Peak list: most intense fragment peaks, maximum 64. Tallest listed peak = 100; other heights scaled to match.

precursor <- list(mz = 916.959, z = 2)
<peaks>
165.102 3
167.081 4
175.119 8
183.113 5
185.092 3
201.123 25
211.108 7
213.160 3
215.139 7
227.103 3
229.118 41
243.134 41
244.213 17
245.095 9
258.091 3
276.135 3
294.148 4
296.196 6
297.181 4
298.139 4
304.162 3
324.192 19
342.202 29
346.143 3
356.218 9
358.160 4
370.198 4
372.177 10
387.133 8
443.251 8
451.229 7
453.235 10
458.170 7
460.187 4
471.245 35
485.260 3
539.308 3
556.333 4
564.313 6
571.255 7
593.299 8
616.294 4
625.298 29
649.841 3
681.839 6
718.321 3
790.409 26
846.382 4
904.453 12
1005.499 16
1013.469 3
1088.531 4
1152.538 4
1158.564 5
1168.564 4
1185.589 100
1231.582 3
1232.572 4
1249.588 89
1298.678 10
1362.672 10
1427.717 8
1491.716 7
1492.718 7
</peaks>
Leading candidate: EVIELPM(+15.99)TNPELFER
Probability correct: 99%
Other candidates: none found
Modifications: oxidation on M7
Elemental formula: C81H129N19O27S
Calculated mass: 1831.9026 Da
Matched intensity: 83%
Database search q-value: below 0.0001
Observed mass: 1831.903 Da
Order not fixed by the main ion series: E1-V2, P10-E11
Fragment annotation:
175.119,y1 +R
304.162,y2 +E
451.229,y3 +F
564.313,y4 +L
790.409,y6 +PE
904.453,y7 +N
1005.499,y8 +T
1152.538,y9 +M(+15.99)
1249.588,y10 +P
625.298,y10++
1362.672,y11 +L
681.839,y11++
1491.716,y12 +E
229.118,b2 +EV
342.202,b3 +I
471.245,b4 +E
1088.531,y9-CH4SO
1185.589,y10-CH4SO
1231.582,y10-H2O
1232.572,y10-NH3
593.299,y10-CH4SO++
616.294,y10-H2O++
1298.678,y11-CH4SO
649.841,y11-CH4SO++
1427.717,y12-CH4SO
211.108,b2-H2O
324.192,b3-H2O
453.235,b4-H2O
201.123,a2
443.251,a4
213.160,int. VI
215.139,int. IE-CO
227.103,int. PE
243.134,int. IE
245.095,int. PM(+15.99)
346.143,int. PM(+15.99)T
356.218,int. IEL
460.187,int. PM(+15.99)TN
1492.718,y12 iso1

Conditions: The specimen is from Entamoeba histolytica HM-1:IMSS. Experimental condition: strain: HM-1:IMSS; material: trophozoites; genotype: HA-EhRacM overexpression; treatment: DSP crosslinking; medium: BIS medium; extract: anti-HA co-immunoprecipitation eluate. Enzyme: trypsin. The instrument in this experiment was Orbitrap Fusion Lumos.